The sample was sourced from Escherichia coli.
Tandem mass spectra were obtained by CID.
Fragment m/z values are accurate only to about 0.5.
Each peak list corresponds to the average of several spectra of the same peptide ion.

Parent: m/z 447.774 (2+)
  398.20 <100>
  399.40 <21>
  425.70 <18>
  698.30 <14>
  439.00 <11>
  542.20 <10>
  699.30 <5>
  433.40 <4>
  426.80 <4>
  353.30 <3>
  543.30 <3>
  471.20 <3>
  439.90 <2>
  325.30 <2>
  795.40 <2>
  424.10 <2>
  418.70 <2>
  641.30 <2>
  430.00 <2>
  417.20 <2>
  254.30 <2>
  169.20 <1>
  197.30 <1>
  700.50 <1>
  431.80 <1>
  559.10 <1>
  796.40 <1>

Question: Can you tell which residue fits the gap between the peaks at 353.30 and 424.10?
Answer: A gap of 70.80 fits alanine (A), residue mass 71.04.

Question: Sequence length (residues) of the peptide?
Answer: 10 residues long.

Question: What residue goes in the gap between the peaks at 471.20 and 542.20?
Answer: With a residue mass of 71.04, alanine (A) matches the gap of 71.00.

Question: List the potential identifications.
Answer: {"VPGVAGIGPK": "99%"}

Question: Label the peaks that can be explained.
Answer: y5 (471.20), y6 (542.20), y8 (698.30), y9 (795.40), y9^2 (398.20), b4 (353.30), b5 (424.10), p-H2O^2 (439.00), y6 isotope (543.30), y8 isotope (699.30), y9 isotope (796.40)

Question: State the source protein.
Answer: Flap endonuclease Xni (ygdG, P38506), residues 179 to 188.

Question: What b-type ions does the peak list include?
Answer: b4 and b5.